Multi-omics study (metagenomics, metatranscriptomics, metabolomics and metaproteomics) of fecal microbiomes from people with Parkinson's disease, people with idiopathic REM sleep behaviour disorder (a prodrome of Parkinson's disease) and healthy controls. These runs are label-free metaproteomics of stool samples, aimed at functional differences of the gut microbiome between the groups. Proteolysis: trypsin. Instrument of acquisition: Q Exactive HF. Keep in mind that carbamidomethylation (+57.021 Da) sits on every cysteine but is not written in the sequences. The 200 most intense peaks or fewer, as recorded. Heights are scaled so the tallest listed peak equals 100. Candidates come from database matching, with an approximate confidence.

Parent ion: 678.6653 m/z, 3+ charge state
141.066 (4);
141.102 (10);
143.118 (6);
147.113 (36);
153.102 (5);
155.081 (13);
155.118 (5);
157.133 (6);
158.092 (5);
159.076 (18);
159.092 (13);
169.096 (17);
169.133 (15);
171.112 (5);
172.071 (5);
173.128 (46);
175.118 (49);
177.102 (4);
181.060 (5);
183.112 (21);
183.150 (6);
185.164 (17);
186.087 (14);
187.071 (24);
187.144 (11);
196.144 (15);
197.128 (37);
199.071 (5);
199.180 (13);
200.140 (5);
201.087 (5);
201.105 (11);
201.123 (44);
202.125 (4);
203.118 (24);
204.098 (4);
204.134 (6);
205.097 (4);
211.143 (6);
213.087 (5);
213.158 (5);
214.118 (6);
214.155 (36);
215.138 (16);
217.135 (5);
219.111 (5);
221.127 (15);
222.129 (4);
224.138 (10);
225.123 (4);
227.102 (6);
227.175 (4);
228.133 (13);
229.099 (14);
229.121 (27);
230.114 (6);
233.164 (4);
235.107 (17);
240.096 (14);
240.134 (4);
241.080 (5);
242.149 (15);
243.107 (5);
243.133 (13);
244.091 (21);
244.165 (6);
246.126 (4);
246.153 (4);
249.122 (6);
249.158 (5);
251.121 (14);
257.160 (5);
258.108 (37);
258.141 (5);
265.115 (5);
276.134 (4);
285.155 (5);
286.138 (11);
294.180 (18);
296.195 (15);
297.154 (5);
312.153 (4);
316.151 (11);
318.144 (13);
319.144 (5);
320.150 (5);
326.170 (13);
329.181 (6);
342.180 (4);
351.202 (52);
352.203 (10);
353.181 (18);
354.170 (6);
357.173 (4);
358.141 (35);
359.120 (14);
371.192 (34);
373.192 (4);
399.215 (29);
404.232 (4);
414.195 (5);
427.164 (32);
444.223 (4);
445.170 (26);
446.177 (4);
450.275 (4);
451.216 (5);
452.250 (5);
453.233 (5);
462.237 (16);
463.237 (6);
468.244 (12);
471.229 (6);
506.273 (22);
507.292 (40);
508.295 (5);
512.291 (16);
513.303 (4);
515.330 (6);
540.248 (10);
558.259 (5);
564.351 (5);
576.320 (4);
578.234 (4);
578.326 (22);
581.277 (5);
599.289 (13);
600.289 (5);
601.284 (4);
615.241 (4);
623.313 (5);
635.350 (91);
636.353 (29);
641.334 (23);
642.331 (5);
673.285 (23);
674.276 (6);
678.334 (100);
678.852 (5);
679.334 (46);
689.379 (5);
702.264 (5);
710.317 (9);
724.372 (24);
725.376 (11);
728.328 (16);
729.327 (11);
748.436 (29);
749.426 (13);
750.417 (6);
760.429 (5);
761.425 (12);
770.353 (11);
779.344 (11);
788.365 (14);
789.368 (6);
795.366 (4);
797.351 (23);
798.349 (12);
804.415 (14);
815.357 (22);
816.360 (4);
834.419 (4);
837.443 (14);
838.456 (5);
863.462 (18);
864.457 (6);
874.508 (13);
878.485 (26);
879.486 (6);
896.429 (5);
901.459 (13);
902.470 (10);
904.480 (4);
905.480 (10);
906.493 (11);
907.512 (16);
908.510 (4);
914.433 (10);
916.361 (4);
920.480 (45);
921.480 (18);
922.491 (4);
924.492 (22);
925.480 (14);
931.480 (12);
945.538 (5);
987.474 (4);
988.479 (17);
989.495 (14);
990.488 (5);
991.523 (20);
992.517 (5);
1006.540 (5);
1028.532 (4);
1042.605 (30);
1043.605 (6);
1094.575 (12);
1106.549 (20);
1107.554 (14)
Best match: QEIPMESIDAGDIGAGVGFK
Conf.: very high
Calculated mass: 2032.9776 Da; Intensity explained: 35%; Backbone bonds with an ion: 18 of 19; Precursor neutral mass: 2032.974 Da; Order taken from the database: Q1-E2
Labelled peaks: 147.113 y1 | 186.087 internal GAG | 214.118 internal GVG | 228.133 internal AGV | 230.114 a2 | 240.096 b2-H2O | 241.080 b2-NH3 | 244.091 internal DAG | 258.108 b2 | 285.155 internal GAGV | 286.138 internal GDI | 294.180 y2 | 316.151 internal SID | 351.202 y3 | 352.203 y3 isotope | 353.181 b3-H2O | 354.170 b3-NH3 | 358.141 internal PME | 359.120 internal DAGD | 371.192 b3 | 450.275 y4 | 451.216 b4-NH3 | 468.244 b4 | 471.229 internal EIPM | 507.292 y5 | 508.295 y5 isotope | 558.259 internal PMESI | 578.326 y6 | 581.277 b5-H2O | 599.289 b5 | 600.289 b5 isotope | 635.350 y7 | 636.353 y7 isotope | 673.285 internal PMESID | 710.317 b6-H2O | 728.328 b6 | 729.327 b6 isotope | 748.436 y8 | 797.351 b7-H2O | 798.349 b7-H2O isotope | 815.357 b7 | 816.360 b7 isotope | 863.462 y9 | 920.480 y10 | 921.480 y10 isotope | 922.491 y10 2nd isotope | 991.523 y11 | 1106.549 y12 | 1107.554 y12 isotope
Further peaks fit a co-eluting peptide: QILDFNGSGLSLM(ox)EISHR, 3+, precursor 678.34. Ions: 175.118 y1 | 242.149 b2 | 512.291 y4 | 641.334 y5 | 788.365 y6 | 901.459 y7